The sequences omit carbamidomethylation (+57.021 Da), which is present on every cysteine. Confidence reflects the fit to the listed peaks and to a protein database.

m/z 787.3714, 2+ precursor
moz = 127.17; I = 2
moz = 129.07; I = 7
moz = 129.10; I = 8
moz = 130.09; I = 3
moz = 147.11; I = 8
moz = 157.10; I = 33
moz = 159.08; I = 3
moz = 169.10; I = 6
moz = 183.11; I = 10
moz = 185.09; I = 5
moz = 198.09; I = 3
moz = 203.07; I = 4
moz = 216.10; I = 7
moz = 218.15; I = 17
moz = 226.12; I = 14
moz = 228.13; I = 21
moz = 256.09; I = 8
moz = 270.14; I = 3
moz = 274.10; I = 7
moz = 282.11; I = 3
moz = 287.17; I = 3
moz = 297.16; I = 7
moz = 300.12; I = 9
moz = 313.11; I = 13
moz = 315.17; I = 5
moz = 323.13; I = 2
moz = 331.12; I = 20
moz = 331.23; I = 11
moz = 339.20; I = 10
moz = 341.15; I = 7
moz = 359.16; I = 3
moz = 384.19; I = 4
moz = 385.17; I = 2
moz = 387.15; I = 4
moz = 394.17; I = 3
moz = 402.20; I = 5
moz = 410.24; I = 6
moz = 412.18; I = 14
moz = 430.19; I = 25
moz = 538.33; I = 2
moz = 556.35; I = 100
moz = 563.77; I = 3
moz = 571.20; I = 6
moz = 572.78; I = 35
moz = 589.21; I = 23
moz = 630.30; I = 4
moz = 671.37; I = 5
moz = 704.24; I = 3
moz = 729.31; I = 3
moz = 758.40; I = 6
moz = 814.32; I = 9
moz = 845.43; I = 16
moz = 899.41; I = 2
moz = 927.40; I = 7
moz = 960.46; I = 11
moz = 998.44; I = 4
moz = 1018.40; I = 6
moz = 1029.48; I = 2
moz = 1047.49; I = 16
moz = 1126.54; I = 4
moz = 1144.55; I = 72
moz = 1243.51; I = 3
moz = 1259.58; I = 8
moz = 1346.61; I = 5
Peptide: VGASDPSDSSDPQIAK 99%
Bond coverage: 13 of 15
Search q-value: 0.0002
Fragment annotation:
129.07 GA internal
129.10 a2
130.09 y1-NH3
147.11 y1
157.10 b2
159.08 AS internal
185.09 PS internal
198.09 GAS-H2O internal
203.07 SD internal
216.10 GAS internal
218.15 y2
226.12 PQ internal
228.13 b3
256.09 ASD-H2O internal
274.10 ASD internal
282.11 SDP-H2O internal
287.17 a4
297.16 b4-H2O
300.12 SDP internal
315.17 b4
331.12 GASD internal
331.23 y3
339.20 PQI internal
341.15 DPQ internal
387.15 SDPS internal
402.20 a5
410.24 PQIA internal
412.18 b5-H2O
430.19 b5
556.35 y5
563.77 y11-H2O++
572.78 y11++
589.21 PSDSSD internal
671.37 y6
729.31 b8
758.40 y7
845.43 y8
960.46 y9
1018.40 b11
1029.48 y10-H2O
1047.49 y10
1126.54 y11-H2O
1144.55 y11
1243.51 b13
1259.58 y12
1346.61 y13

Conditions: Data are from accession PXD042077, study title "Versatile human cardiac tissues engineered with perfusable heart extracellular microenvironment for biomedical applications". Organism: Sus scrofa domesticus. Sample details: material: decellularized heart extracellular matrix hydrogel. Protease used: trypsin. The fragmentation method was HCD, and the measurements were made on Q Exactive HF.